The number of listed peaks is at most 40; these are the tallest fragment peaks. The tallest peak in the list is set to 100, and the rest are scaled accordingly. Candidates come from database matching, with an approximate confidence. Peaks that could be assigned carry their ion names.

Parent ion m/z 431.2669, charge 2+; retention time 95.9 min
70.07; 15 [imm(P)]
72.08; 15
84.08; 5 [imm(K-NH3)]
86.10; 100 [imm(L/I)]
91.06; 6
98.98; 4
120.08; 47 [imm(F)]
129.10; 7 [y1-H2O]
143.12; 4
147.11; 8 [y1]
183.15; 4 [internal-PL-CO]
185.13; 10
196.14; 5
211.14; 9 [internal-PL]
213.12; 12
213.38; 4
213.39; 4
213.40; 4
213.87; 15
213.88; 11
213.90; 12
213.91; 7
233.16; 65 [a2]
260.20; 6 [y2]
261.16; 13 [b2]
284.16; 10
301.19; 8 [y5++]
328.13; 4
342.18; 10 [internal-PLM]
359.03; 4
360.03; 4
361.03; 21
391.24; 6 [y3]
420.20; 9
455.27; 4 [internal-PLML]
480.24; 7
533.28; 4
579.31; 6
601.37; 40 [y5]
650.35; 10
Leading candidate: LFPLMLK [fairly confident]
Modified residues: none | Calculated monoisotopic mass: 860.5194 Da | Precursor mass error: -0.2 ppm | Bonds covered: 4 of 6 | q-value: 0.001 | Source protein: Scavenger mRNA-decapping enzyme DcpS (CNAG_06359, J9VVV5) | Position in protein: 299-305 | Stretches of unproven order: L1-F2, P3-L4

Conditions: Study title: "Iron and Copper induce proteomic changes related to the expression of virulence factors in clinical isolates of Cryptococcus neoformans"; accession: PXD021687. The sample analysed here came from Cryptococcus neoformans VNI. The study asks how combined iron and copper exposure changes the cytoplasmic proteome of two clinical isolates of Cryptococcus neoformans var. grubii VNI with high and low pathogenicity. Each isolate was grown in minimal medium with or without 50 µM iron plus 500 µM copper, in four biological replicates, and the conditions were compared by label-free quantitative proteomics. Recorded for this sample: strain: clinical isolate 2807 (VNI); material: cytoplasmic protein extract of yeast cells; medium: minimal medium. Enzyme: trypsin. Recorded on Q Exactive HF.